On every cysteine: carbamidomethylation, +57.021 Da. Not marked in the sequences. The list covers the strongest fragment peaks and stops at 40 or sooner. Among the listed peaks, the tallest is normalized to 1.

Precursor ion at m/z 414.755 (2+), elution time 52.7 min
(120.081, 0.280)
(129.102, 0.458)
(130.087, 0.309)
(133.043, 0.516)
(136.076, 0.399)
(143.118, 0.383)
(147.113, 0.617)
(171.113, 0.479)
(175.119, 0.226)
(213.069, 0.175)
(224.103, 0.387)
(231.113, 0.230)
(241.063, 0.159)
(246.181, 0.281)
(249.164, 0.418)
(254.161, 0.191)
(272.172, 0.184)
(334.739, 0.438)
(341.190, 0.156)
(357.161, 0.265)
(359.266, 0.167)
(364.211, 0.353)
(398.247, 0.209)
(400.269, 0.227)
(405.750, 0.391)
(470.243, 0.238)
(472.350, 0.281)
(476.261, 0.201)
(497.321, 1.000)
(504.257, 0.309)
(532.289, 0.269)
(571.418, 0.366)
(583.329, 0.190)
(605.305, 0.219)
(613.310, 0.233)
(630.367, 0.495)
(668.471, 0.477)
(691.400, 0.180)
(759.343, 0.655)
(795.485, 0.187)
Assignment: CPVLIVK, confident, 98%
Modifications: only the fixed ones
Bonds covered: 6 of 6
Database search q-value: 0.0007
Order not fixed by the main ion series: none
Peak labels: 129.102 is y1-H2O | 130.087 is y1-NH3 | 133.043 is a1 | 147.113 is y1 | 246.181 is y2 | 334.739 is y6^2 | 357.161 is b3 | 359.266 is y3 | 405.750 is precursor-H2O^2 | 470.243 is b4 | 472.350 is y4 | 571.418 is y5 | 583.329 is b5 | 668.471 is y6

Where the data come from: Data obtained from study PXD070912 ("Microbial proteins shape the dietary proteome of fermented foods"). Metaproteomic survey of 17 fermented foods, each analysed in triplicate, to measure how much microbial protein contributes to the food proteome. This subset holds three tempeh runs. Sample details: material: tempeh; extract: SDS lysate, S-Trap tryptic peptides. Digestion: trypsin. The instrument was Orbitrap Exploris 480, and the fragmentation method was HCD.